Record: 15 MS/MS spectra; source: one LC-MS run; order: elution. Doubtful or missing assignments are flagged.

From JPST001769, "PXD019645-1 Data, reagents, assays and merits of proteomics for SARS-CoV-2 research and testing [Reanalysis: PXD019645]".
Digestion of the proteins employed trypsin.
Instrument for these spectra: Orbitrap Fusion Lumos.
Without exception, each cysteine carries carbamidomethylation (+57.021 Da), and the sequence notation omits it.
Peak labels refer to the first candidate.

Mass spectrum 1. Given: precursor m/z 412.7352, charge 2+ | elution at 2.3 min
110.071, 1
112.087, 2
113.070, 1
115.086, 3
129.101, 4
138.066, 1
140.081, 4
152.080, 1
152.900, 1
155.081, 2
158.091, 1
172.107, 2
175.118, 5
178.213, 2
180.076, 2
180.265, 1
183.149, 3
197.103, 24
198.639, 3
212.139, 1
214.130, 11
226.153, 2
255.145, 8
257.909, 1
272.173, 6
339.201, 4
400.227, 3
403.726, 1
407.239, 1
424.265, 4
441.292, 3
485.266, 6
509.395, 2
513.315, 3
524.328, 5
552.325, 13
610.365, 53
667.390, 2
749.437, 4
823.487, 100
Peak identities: 112.09 is Imm-R-NH3; 158.09 is y1-NH3; 175.12 is y1; 255.15 is y2-NH3; 272.17 is y2; 339.20 is int PLQ; 400.23 is y3; 403.73 is precursor-H2O 2+; 513.32 is y4; 610.37 is y5
Candidate peptides:
1) DVPLQPR (0.90)

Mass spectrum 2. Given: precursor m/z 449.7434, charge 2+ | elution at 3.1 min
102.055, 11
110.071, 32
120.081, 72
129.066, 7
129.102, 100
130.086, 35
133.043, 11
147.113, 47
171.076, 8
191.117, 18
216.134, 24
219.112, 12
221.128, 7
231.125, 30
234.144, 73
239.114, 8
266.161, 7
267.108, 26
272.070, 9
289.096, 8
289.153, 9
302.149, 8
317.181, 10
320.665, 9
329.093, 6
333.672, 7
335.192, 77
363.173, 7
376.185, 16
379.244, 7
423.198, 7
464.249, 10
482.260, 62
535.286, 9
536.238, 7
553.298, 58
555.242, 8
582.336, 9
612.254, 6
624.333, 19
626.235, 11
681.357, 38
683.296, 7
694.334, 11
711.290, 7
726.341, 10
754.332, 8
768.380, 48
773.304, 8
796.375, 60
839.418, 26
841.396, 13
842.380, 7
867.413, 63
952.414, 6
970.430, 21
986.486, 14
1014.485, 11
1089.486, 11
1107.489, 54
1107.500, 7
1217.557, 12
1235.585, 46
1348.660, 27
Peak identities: no ion series assigned
Candidate peptides: unassigned
Seems to contain ions of: LKHECGAAFTSK [z=3] - 147.11 is y1; 234.14 is y2; 335.19 is y3; 379.24 is b3; 482.26 is y4; 553.30 is y5; 624.33 is y6; 681.36 is y7; 796.38 is b7; 867.41 is b8; 970.43 is y9; 1014.49 is b9; 1107.49 is y10; 1235.59 is y11

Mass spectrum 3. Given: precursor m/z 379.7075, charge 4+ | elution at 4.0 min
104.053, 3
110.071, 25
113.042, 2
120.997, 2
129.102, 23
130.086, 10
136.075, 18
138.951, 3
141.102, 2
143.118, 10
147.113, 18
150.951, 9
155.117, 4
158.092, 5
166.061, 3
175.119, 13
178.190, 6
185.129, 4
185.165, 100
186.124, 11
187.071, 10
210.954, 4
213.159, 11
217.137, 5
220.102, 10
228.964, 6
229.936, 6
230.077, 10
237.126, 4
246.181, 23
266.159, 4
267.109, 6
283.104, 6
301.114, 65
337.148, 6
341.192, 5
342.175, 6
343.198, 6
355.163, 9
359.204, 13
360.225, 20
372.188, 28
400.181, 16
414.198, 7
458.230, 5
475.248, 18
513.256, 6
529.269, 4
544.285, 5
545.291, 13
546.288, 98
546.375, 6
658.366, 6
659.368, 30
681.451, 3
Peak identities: no ion series assigned
Candidate peptides: no confident match

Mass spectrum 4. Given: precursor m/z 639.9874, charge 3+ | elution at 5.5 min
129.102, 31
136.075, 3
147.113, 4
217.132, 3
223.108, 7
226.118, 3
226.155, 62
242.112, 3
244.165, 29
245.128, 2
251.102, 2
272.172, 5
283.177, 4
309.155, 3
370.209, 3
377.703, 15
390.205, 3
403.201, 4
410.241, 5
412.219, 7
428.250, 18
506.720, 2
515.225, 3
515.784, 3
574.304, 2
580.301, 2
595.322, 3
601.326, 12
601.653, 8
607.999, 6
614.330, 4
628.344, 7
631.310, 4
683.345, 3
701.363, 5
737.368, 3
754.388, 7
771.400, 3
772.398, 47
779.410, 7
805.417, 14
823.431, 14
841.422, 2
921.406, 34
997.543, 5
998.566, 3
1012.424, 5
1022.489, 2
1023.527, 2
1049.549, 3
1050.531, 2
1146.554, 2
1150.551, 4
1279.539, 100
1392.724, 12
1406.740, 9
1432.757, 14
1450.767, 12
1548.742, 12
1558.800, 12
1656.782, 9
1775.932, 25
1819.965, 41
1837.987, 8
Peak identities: no ion series assigned
Candidate peptides: none found

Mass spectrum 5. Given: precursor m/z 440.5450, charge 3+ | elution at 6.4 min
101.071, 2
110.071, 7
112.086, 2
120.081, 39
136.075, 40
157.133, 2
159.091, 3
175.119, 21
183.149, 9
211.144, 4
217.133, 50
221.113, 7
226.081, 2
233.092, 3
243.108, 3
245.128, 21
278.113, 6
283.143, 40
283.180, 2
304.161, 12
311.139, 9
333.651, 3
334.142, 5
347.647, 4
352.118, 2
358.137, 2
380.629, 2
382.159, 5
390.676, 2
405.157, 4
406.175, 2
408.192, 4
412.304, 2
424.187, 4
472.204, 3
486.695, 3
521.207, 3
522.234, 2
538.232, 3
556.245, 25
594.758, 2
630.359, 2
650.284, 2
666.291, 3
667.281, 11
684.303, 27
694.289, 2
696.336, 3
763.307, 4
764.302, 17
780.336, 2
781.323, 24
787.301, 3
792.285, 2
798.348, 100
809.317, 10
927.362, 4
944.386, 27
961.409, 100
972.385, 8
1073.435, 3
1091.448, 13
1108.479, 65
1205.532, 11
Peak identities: no ion series assigned
Candidate peptides: unidentified

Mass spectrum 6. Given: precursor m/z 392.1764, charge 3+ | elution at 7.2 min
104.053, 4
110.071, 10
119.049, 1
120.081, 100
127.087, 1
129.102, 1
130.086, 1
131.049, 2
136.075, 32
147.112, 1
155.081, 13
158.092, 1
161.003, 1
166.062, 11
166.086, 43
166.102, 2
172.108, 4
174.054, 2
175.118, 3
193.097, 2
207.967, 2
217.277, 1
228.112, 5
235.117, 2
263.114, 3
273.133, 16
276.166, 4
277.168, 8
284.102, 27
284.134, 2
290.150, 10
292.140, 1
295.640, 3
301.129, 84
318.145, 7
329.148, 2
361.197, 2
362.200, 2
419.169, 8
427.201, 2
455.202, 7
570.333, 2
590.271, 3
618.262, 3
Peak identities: no ion series assigned
Candidate peptides: no reliable match

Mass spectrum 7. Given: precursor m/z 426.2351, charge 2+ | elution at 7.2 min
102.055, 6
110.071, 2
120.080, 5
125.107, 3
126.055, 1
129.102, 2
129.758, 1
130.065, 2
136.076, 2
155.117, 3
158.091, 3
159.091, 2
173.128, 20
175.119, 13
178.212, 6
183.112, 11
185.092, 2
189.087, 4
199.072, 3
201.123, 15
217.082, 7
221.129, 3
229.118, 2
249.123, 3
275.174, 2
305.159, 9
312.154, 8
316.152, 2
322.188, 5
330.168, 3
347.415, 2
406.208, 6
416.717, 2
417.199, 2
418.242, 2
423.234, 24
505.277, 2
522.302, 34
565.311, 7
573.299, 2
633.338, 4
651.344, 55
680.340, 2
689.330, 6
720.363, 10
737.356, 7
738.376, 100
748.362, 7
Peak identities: 102.06 is Imm-E; 120.08 is Imm-F; 158.09 is y1-NH3; 173.13 is a2; 175.12 is y1; 183.11 is b2-H2O; 189.09 is int SE-CO; 199.07 is int SE-H2O; 201.12 is b2; 217.08 is int SE; 221.13 is int TF-CO; 229.12 is int EV; 249.12 is int TF; 305.16 is y2-NH3; 312.15 is b3-H2O; 316.15 is int SEV; 322.19 is y2; 330.17 is b3; 406.21 is y3-NH3; 417.20 is int SEVT; 423.23 is y3; 505.28 is y4-NH3; 522.30 is y4; 633.34 is y5-H2O; 651.34 is y5; 720.36 is y6-H2O; 738.38 is y6
Candidate peptides:
1) LSEVTFR (0.90)

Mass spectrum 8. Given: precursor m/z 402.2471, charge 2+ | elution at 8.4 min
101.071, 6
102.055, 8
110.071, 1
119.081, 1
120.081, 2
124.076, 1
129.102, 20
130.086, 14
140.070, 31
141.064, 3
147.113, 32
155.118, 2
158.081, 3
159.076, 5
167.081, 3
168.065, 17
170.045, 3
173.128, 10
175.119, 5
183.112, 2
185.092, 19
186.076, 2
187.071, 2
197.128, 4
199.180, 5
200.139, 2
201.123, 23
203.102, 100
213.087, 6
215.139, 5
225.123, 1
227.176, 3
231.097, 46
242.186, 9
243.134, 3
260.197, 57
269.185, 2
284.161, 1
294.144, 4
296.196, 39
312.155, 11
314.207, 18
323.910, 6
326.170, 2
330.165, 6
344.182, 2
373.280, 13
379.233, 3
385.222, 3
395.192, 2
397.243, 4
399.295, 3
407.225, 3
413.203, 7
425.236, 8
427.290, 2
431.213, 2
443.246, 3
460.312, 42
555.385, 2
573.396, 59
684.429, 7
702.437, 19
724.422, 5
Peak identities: 102.06 is Imm-E; 129.10 is y1-H2O; 130.09 is y1-NH3; 147.11 is y1; 173.13 is int LS-CO; 183.11 is int LS-H2O; 199.18 is int IL-CO; 201.12 is int LS; 203.10 is a2; 213.09 is b2-H2O; 215.14 is int EL-CO; 225.12 is int EL-H2O; 227.18 is int IL; 231.10 is b2; 242.19 is y2-H2O; 243.13 is int EL; 260.20 is y2; 296.20 is int LSI-H2O; 312.16 is int ELS-H2O; 314.21 is int LSI; 326.17 is b3-H2O; 330.17 is int ELS; 344.18 is b3; 373.28 is y3; 413.20 is b4-H2O; 427.29 is int LSIL; 431.21 is b4; 443.25 is int ELSI; 460.31 is y4; 555.39 is y5-H2O; 573.40 is y5; 684.43 is y6-H2O; 702.44 is y6
Candidate peptides:
1) TELSILK (0.50)
2) TEISLIK (0.50)
I/L variants: identical fragment masses.

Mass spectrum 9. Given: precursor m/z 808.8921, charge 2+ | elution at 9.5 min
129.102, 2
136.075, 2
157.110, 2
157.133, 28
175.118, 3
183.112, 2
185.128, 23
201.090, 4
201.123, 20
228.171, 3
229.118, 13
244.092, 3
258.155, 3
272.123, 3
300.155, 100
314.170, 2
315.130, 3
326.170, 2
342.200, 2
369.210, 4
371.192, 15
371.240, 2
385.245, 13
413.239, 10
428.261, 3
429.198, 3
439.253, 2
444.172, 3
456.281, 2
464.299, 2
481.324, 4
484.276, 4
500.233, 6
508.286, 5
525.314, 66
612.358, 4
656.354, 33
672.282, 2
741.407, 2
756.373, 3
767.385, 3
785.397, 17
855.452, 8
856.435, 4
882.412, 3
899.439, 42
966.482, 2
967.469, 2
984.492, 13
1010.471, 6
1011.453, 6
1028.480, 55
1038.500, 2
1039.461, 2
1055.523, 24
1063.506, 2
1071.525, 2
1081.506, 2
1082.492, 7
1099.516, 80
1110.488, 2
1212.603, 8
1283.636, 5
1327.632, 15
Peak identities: no ion series assigned
Candidate peptides: no reliable match

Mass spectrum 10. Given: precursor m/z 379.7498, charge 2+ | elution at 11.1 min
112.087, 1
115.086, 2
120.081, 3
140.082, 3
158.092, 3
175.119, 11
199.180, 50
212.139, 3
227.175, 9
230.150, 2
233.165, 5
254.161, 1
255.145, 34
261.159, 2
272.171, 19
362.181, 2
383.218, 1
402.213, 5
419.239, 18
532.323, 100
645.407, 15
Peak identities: no ion series assigned
Candidate peptides: unidentified

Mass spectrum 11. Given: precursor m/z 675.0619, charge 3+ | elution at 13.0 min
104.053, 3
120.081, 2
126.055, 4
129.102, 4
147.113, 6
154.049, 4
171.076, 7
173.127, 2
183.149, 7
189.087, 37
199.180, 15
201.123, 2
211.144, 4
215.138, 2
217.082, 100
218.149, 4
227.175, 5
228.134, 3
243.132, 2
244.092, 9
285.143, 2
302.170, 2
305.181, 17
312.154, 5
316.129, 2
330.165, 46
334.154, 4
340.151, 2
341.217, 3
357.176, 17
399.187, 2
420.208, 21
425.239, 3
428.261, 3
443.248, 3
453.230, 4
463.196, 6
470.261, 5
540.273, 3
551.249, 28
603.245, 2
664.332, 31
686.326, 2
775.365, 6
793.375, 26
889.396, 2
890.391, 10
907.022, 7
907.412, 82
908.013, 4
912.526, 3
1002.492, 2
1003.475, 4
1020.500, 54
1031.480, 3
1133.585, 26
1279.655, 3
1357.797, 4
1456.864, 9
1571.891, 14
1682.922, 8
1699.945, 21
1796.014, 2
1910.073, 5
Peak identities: no ion series assigned
Candidate peptides: unknown

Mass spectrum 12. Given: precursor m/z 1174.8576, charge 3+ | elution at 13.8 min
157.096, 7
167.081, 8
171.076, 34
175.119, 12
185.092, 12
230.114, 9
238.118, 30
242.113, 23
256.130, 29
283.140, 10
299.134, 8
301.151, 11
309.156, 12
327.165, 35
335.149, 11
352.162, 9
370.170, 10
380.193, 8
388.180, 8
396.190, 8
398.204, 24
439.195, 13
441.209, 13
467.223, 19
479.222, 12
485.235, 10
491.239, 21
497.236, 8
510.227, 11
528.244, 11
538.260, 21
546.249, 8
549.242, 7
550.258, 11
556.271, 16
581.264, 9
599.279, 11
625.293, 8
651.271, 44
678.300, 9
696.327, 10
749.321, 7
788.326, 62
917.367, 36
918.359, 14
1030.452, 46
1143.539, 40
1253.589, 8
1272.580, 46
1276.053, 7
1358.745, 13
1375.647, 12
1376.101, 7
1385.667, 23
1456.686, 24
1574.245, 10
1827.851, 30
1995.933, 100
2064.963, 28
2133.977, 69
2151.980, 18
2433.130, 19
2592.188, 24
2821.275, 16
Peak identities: no ion series assigned
Candidate peptides: none found

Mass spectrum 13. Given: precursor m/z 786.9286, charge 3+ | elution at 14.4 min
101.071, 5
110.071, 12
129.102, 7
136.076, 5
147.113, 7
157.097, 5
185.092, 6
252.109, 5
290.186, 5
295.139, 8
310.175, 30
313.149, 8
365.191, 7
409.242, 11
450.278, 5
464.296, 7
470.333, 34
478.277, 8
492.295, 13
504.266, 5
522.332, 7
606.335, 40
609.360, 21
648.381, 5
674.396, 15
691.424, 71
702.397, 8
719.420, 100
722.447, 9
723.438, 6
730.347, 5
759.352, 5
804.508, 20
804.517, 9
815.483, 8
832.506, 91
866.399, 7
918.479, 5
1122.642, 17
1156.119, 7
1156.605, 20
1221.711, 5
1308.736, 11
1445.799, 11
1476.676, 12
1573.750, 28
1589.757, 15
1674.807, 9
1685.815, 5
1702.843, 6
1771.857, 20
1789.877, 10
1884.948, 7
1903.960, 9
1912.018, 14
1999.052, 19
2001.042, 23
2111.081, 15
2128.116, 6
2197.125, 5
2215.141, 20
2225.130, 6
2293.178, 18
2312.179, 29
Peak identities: no ion series assigned
Candidate peptides: no peptide assigned

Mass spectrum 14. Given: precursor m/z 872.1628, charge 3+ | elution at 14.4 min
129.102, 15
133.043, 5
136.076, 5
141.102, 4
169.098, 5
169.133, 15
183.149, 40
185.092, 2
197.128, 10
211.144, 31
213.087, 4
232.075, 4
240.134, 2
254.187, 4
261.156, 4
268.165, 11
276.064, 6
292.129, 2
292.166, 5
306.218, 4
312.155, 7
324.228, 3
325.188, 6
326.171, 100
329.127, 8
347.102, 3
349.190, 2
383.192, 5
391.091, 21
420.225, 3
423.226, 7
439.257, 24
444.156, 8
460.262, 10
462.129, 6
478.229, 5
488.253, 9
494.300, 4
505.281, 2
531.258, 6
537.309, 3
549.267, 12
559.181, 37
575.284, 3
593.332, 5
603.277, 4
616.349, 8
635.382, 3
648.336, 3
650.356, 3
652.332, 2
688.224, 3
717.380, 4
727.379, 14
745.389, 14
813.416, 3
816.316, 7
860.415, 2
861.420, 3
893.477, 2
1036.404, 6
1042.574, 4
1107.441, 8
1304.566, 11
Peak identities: no ion series assigned
Candidate peptides: none found

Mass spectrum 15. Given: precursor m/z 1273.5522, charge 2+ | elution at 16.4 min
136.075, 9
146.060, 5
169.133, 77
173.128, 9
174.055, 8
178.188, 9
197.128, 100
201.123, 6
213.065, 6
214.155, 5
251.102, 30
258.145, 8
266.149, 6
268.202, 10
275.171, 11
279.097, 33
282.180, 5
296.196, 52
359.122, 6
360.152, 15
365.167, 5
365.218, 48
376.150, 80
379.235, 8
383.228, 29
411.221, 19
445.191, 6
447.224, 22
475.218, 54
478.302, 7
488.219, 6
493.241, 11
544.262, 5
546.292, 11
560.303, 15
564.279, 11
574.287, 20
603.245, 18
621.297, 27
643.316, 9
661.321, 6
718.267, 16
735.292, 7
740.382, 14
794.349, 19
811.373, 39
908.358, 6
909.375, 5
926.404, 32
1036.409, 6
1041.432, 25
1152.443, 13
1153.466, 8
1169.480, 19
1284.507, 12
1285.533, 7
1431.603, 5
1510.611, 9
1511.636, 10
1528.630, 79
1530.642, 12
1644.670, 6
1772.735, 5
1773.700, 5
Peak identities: no ion series assigned
Candidate peptides: no reliable match